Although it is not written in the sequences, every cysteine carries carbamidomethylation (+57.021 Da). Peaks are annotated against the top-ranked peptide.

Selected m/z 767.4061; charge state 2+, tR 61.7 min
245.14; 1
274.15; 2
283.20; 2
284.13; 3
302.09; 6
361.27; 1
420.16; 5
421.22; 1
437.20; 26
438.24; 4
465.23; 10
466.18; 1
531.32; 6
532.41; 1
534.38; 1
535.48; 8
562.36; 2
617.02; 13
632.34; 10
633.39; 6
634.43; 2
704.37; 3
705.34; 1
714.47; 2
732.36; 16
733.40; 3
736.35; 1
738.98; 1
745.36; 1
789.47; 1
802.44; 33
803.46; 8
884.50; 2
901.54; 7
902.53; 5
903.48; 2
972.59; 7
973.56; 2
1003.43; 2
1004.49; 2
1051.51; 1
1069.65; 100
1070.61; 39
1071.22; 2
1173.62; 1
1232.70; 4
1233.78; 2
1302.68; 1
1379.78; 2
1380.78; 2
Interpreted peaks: {"y(11)+": 1069.65, "y(11)+ 13C": 1070.61, "y(8)+": 802.44, "a(4)+": 437.20, "b(7)+": 732.36, "y(12)++": 617.02, "b(4)+": 465.23, "y(6)+": 632.34, "y(8)+ 13C": 803.46, "y(11)++": 535.48, "y(9)+": 901.54, "y(10)+": 972.59, "b(3)+": 302.09, "y(5)+": 531.32, "b(9)+": 902.53, "y(12)+": 1232.70, "b(7)+ 13C": 733.40, "a(7)+": 704.37, "b(3)-H2O+": 284.13, "b(10)+": 1003.43, "b(9)+ 13C": 903.48, "y(12)+ 13C": 1233.78, "y(10)+ 13C": 973.56, "b(10)+ 13C": 1004.49, "b(12)+": 1173.62, "b(4)+ 13C": 466.18, "b(8)+": 789.47, "b(13)+": 1302.68, "y(5)+ 13C": 532.41}
Proposed peptides:
1. GPFYPAVGITGLEGR (99%)
Modifications: none
Molecular formula: C71H108N18O20
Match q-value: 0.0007
From protein: SPRY domain-containing SOCS box protein (S5RAK9)

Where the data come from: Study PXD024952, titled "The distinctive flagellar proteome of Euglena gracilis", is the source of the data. Material from Euglena gracilis was analysed. Sample details: strain: Z1; medium: Hutner's medium; material: flagellar fraction. Proteins were proteolysed with trypsin. Measured on LTQ Orbitrap Velos (CID). The fragment scans are low resolution (about ±0.5 m/z).